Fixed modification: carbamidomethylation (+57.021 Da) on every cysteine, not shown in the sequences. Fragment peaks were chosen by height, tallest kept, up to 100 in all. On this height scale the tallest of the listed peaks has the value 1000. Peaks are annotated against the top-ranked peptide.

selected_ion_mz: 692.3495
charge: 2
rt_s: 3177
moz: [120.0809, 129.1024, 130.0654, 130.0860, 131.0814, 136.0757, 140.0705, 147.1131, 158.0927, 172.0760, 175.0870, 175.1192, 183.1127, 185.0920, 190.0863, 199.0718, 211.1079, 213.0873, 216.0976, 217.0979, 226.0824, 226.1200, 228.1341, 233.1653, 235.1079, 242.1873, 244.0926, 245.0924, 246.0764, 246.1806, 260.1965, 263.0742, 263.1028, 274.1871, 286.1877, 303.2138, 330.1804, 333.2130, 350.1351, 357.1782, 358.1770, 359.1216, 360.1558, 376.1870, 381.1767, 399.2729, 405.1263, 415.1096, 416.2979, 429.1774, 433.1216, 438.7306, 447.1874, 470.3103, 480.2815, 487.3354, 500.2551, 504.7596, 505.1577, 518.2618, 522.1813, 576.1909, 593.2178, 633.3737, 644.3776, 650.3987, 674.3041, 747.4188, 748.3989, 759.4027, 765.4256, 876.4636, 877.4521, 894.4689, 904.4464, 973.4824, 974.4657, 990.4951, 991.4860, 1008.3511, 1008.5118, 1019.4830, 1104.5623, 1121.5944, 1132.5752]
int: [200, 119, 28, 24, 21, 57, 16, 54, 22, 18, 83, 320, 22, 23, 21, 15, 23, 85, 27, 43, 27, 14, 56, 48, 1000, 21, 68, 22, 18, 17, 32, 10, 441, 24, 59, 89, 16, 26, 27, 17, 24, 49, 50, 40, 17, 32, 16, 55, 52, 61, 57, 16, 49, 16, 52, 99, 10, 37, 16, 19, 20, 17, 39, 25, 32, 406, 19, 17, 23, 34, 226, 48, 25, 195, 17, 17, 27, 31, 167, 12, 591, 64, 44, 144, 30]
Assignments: 120.0809 = imm F, 136.0757 = imm Y, 158.0927 = y1-17, 175.1192 = y1, 216.0976 = int NE-28, 226.0824 = int NE-18, 228.1341 = int IN, 235.1079 = a2, 242.1873 = int IK, 244.0926 = int NE, 245.0924 = b2-18, 263.1028 = b2, 286.1877 = y2-17, 303.2138 = y2, 350.1351 = int DYA, 357.1782 = int INE, 358.1770 = b3-18, 359.1216 = int NED, 376.1870 = b3, 399.2729 = y3-17, 416.2979 = y3, 438.7306 = y7-18^2, 470.3103 = y4-17, 487.3354 = y4, 504.7596 = y8^2, 522.1813 = int NEDY, 633.3737 = y5-17, 650.3987 = y5, 747.4188 = y6-18, 748.3989 = y6-17, 765.4256 = y6, 876.4636 = y7-18, 894.4689 = y7, 990.4951 = y8-18, 991.4860 = y8-17, 1008.5118 = y8, 1104.5623 = y9-17, 1121.5944 = y9
Putative peptide: DFINEDYAIKR 0.99
Elemental formula: C62H94N16O20 | Calculated monoisotopic mass: 1382.6830 Da | Intensity explained: 76% | Bond coverage: 9 of 10 | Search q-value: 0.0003 | Protein match: Lipoprotein, putative (TDE_1072, Q73NT0) | Protein's organism: Treponema denticola

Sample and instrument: Species sampled: Treponema denticola ATCC 35405. Sample details: strain: ATCC 35405. Protein cleavage by trypsin. Run on Q Exactive, fragmented with HCD.